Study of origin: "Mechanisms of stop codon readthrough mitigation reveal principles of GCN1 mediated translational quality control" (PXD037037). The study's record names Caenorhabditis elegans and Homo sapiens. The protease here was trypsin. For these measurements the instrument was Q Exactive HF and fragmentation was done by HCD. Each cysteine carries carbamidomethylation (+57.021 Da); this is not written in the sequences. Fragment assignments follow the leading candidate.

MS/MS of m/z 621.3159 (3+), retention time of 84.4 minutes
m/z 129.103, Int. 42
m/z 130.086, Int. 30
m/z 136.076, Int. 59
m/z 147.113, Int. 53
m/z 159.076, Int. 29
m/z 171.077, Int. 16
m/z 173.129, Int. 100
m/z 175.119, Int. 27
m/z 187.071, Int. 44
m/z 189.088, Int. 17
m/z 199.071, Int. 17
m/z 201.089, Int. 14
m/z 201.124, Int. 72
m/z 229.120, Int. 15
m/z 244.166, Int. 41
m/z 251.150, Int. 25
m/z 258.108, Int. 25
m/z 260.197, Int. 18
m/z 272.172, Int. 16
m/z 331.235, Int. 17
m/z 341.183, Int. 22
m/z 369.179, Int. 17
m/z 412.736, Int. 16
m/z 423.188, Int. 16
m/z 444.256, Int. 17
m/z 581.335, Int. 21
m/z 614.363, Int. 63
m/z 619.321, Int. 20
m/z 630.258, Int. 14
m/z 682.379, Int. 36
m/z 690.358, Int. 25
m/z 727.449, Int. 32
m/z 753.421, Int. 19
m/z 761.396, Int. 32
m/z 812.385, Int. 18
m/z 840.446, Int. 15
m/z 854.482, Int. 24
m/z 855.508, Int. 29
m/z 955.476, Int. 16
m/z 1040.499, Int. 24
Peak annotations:
y1 +K	147.113
y2 +I	260.197
y3 +A	331.235
y5 +SY	581.335
y6 +T	682.379
y7 +A	753.421
y8 +S	840.446
y9 +D	955.476
y1-18	129.103
y1-17	130.086
b2-18	199.071
b4-18	369.179
b6-18	619.321
b7-18	690.358
b8-18	761.396
a2	189.088
int ATSY	423.188
imm Y	136.076
Potential peptides:
1. ESAVLHAAQDSATSYAIK | strong, 90%
PTMs: none; Intensity explained: 41%; Cleavages seen: 8 of 17; Protein: Serine/threonine-protein kinase RIO3 (riok-3, P34649); Residues: 258-275; Organism: Caenorhabditis elegans; Precursor neutral mass: 1860.926 Da; Order not shown by the fragments: E1-Q9, S14-Y15